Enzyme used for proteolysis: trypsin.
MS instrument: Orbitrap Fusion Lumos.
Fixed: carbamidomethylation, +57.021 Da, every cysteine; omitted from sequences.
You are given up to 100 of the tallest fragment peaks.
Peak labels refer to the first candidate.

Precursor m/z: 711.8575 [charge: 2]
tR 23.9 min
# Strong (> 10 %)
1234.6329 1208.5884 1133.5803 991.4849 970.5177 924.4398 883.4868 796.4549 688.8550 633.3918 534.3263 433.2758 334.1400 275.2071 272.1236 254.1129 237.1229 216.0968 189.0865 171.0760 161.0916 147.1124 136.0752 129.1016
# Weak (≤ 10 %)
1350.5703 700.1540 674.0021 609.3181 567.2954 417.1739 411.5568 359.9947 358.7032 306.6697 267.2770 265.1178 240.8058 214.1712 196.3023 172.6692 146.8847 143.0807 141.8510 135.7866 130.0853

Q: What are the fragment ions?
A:
147.1124 y1
275.2071 y2
433.2758 y4
534.3263 y5
633.3918 y6
796.4549 y7
883.4868 y8
970.5177 y9
1133.5803 y10
567.2954 y10^2
1234.6329 y11
189.0865 b2
129.1016 y1-18
130.0853 y1-17
171.0760 b2-18
272.1236 b3-18
161.0916 a2
237.1229 internal TY-28
265.1178 internal TY
136.0752 immonium Y

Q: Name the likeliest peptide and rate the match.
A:
1. TSTYSSYVTSAKK 0.99

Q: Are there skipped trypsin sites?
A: Count: 1. Location: after K12.

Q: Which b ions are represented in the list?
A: b2.

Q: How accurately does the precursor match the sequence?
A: The m/z should be 711.8592 in theory, so the error is -2.4 ppm.

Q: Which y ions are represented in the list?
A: y1, y2, y4, y5, y6, y7, y8, y9, y10 and y11.